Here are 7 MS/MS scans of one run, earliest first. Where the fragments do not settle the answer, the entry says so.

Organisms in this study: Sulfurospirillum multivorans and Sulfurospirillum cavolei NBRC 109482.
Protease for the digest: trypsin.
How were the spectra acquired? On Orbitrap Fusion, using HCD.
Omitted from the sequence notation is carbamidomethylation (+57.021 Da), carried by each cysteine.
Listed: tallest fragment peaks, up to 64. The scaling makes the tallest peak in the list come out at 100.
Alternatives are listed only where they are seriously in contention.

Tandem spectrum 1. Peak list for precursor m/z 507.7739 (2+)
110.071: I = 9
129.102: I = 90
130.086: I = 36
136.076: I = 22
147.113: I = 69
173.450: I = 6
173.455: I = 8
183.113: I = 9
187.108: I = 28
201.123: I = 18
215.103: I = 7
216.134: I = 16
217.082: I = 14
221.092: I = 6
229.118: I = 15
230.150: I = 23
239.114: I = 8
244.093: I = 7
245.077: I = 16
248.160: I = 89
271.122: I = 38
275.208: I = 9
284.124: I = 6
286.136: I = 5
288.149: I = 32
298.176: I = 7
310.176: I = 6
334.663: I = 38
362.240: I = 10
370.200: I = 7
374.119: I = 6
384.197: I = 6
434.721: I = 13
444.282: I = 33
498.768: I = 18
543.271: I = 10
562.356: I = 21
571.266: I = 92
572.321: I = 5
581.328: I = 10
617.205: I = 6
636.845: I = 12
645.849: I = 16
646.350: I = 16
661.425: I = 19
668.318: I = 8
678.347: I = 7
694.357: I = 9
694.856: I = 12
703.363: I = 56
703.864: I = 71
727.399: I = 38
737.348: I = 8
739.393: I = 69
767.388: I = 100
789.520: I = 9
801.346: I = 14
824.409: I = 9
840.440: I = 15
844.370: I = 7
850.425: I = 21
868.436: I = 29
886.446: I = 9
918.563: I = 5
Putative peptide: MRPGEPVTK
Estimated confidence: secure
Molecular formula: C43H75N13O13S | Matched intensity: 64% | Source protein: DNA-directed RNA polymerase subunit beta (rpoB, A0AA86AJL6)
Marked peaks: 147.11 -> y_1, 248.16 -> y_2, 444.28 -> y_4, 727.40 -> y_7, 288.15 -> b_2, 571.27 -> b_5, 286.14 -> b_5++, 668.32 -> b_6, 334.66 -> b_6++, 767.39 -> b_7, 384.20 -> b_7++, 868.44 -> b_8, 434.72 -> b_8++, 129.10 -> y_1-H2O, 130.09 -> y_1-NH3, 230.15 -> y_2-H2O, 271.12 -> b_2-NH3, 850.43 -> b_8-H2O, 543.27 -> a_5, 739.39 -> a_7, 840.44 -> a_8, 498.77 -> prec-H2O++, 183.11 -> internal-VT-H2O, 201.12 -> internal-VT, 284.12 -> internal-PGE, 298.18 -> internal-PVT

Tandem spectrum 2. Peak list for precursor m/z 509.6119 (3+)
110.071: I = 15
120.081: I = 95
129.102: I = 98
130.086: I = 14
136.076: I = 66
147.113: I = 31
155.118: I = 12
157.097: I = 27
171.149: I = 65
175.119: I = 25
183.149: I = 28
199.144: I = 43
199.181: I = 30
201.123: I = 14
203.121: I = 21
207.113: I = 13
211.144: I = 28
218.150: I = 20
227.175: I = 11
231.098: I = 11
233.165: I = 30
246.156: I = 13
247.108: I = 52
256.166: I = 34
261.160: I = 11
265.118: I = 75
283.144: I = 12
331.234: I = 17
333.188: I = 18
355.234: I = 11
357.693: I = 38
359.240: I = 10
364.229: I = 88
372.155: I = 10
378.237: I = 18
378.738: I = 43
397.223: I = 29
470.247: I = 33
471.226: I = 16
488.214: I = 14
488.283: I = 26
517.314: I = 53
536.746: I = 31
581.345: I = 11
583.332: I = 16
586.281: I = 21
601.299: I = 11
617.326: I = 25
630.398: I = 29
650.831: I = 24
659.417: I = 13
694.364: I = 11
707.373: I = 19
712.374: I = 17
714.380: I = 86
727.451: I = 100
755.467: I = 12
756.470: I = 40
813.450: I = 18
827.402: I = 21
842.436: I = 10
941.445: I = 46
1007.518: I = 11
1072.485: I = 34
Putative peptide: IIVEMAGVPEELAR
Estimated confidence: favoured
Marked peaks: 175.12 -> y_1, 246.16 -> y_2, 359.24 -> y_3, 488.28 -> y_4, 617.33 -> y_5, 357.69 -> y_6++, 601.30 -> y_11++, 650.83 -> y_12++, 707.37 -> y_13++, 227.18 -> b_2, 714.38 -> b_7, 813.45 -> b_8, 199.18 -> a_2

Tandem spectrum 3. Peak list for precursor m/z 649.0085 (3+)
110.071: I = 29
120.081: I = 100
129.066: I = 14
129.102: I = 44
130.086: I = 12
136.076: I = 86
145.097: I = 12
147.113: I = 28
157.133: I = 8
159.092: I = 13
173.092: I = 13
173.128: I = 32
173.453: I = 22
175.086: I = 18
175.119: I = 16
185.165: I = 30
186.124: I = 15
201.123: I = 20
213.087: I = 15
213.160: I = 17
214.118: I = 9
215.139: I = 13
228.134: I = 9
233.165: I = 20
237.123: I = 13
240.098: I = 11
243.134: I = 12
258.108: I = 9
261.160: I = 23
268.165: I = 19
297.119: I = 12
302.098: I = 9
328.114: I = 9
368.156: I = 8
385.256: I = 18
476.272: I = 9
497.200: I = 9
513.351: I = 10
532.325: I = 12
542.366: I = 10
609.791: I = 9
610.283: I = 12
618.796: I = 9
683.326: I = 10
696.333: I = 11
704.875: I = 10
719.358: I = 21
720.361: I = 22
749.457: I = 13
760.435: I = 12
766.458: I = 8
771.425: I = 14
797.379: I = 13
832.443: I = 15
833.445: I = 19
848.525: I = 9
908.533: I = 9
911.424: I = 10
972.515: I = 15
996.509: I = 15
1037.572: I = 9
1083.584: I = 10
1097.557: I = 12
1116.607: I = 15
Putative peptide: ATYSLEELEAAHIEVLR selected as M+1
Estimated confidence: favoured
Marked peaks: 175.12 -> y_1, 766.46 -> y_6, 908.53 -> y_8, 1037.57 -> y_9, 704.88 -> y_12++, 173.09 -> b_2, 145.10 -> a_2, 110.07 -> H immonium, 136.08 -> Y immonium

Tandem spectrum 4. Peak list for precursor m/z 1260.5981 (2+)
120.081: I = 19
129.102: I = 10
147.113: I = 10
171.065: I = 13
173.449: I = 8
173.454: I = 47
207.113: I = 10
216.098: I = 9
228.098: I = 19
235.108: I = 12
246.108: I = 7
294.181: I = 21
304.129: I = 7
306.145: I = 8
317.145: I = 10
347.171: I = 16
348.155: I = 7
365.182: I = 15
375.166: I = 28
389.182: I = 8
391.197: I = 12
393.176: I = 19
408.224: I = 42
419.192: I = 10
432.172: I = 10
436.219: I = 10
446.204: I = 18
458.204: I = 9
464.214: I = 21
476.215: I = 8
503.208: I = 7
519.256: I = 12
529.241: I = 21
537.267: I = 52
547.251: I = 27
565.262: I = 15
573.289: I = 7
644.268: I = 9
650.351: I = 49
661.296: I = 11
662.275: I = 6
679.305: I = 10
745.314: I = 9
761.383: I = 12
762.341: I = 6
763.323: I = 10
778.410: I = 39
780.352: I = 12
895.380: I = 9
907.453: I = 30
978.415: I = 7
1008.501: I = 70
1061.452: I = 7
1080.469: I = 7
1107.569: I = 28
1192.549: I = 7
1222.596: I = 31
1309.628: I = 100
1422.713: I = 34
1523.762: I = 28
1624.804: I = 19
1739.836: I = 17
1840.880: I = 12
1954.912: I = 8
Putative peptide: ASSFATNTDTTLSDVTEQLENFK selected as M+1
Estimated confidence: secure
Molecular formula: C107H167N27O43 | Matched intensity: 83% | Source protein: Flagellar hook-associated protein FlgL (flgL, A0AA86AN64)
Marked peaks: 147.11 -> y_1, 294.18 -> y_2, 408.22 -> y_3, 537.27 -> y_4, 650.35 -> y_5, 778.41 -> y_6, 907.45 -> y_7, 1008.50 -> y_8, 1107.57 -> y_9, 1222.60 -> y_10, 1309.63 -> y_11, 1422.71 -> y_12, 1523.76 -> y_13, 1624.80 -> y_14, 1739.84 -> y_15, 1840.88 -> y_16, 1954.91 -> y_17, 246.11 -> b_3, 393.18 -> b_4, 464.21 -> b_5, 565.26 -> b_6, 679.31 -> b_7, 780.35 -> b_8, 895.38 -> b_9, 129.10 -> y_1-H2O, 391.20 -> y_3-NH3, 519.26 -> y_4-H2O, 761.38 -> y_6-NH3, 228.10 -> b_3-H2O, 375.17 -> b_4-H2O, 446.20 -> b_5-H2O, 547.25 -> b_6-H2O, 661.30 -> b_7-H2O, 662.28 -> b_7-NH3, 762.34 -> b_8-H2O, 763.32 -> b_8-NH3, 978.42 -> b_10-H2O, 1192.55 -> b_12-H2O, 365.18 -> a_4, 436.22 -> a_5, 207.11 -> internal-SF-CO, 216.10 -> internal-TN, 235.11 -> internal-SF, 306.15 -> internal-SFA, 317.15 -> internal-TNT, 432.17 -> internal-TNTD, 120.08 -> F immonium

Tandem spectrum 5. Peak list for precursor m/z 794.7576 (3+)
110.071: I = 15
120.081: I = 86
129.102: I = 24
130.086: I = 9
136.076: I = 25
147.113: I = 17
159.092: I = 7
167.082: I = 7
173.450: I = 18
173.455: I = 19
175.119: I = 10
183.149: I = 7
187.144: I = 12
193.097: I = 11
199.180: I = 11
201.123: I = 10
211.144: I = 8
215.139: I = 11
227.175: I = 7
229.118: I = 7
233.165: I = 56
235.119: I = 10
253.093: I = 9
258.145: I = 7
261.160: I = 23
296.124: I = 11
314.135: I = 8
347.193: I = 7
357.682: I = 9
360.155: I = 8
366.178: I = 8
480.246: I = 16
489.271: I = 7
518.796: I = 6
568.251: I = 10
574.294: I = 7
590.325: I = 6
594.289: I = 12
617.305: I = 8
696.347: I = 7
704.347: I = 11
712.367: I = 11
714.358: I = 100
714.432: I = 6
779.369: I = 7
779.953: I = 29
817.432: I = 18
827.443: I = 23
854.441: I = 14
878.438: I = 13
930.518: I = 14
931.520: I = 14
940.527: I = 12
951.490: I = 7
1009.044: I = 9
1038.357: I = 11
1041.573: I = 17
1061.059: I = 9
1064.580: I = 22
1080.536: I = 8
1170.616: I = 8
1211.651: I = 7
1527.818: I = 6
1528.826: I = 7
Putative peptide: FIIDIHDPLFETLLPHFADK selected as M+1
Estimated confidence: secure
Molecular formula: C115H169N25O30 | Matched intensity: 67%
Marked peaks: 147.11 -> y_1, 480.25 -> y_4, 617.31 -> y_5, 714.36 -> y_6, 357.68 -> y_6++, 827.44 -> y_7, 940.53 -> y_8, 1041.57 -> y_9, 1170.62 -> y_10, 1527.82 -> y_13, 1061.06 -> y_18++, 261.16 -> b_2, 489.27 -> b_4, 854.44 -> b_7, 951.49 -> b_8, 1064.58 -> b_9, 1211.65 -> b_10, 129.10 -> y_1-H2O, 130.09 -> y_1-NH3, 696.35 -> y_6-H2O, 712.37 -> b_12-H2O++, 233.17 -> a_2, 183.15 -> internal-PL-CO, 187.14 -> internal-TL-CO, 199.18 -> internal-II-CO, 201.12 -> internal-ID-CO, 211.14 -> internal-PL, 215.14 -> internal-TL, 227.18 -> internal-II, 229.12 -> internal-ID, 235.12 -> internal-PH, 253.09 -> internal-HD, 366.18 -> internal-DIH, 568.25 -> internal-PHFAD, 110.07 -> H immonium, 120.08 -> F immonium, 1528.83 -> y_13 M+1

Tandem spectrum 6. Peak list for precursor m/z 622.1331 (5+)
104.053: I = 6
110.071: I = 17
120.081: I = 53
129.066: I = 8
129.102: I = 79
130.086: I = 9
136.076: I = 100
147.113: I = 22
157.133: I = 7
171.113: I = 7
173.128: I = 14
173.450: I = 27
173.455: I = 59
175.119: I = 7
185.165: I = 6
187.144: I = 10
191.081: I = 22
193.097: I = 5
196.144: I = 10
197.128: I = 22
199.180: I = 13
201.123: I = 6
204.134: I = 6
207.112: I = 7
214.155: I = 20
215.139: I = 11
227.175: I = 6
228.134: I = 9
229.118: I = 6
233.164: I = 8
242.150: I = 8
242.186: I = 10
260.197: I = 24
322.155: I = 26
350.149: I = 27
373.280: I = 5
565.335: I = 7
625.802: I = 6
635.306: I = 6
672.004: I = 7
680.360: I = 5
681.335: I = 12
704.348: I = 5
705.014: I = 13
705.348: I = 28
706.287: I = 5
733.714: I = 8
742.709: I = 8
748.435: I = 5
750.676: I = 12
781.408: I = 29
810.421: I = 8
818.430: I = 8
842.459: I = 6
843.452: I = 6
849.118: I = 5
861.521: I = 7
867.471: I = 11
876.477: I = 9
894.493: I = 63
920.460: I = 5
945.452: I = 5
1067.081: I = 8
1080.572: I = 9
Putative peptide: QIYGVQFHPESILSEHGHAILNNFLKL selected as M+2
Estimated confidence: uncertain
Marked peaks: 260.20 -> y_2, 373.28 -> y_3, 187.14 -> y_3++, 748.44 -> y_6, 861.52 -> y_7, 242.15 -> b_2, 242.19 -> y_2-H2O, 214.16 -> a_2, 110.07 -> H immonium, 120.08 -> F immonium, 136.08 -> Y immonium

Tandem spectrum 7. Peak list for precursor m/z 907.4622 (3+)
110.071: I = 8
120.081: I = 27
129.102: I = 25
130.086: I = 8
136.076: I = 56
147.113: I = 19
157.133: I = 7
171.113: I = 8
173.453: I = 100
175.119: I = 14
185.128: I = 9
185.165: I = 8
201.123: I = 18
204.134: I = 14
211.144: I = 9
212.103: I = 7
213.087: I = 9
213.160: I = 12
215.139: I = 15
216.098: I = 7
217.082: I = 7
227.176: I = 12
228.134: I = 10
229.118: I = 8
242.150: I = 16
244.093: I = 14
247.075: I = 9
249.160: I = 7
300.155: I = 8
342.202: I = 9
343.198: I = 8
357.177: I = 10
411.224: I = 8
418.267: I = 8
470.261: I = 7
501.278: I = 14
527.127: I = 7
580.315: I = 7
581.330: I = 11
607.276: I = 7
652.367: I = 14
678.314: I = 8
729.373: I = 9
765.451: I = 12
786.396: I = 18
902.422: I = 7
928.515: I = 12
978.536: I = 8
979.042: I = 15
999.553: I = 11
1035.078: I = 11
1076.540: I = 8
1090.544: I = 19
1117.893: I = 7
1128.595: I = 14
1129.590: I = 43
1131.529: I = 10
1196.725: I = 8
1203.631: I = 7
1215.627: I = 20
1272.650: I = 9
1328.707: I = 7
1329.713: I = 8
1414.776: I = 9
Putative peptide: MDEQ(+0.98)FITLLEVTASHSEGISASLIK
Estimated confidence: uncertain
Marked peaks: 147.11 -> y_1, 978.54 -> y_19++, 1035.08 -> y_20++, 247.08 -> b_2, 902.42 -> b_16++, 129.10 -> y_1-H2O, 130.09 -> y_1-NH3, 110.07 -> H immonium, 120.08 -> F immonium, 979.04 -> y_19++ M+1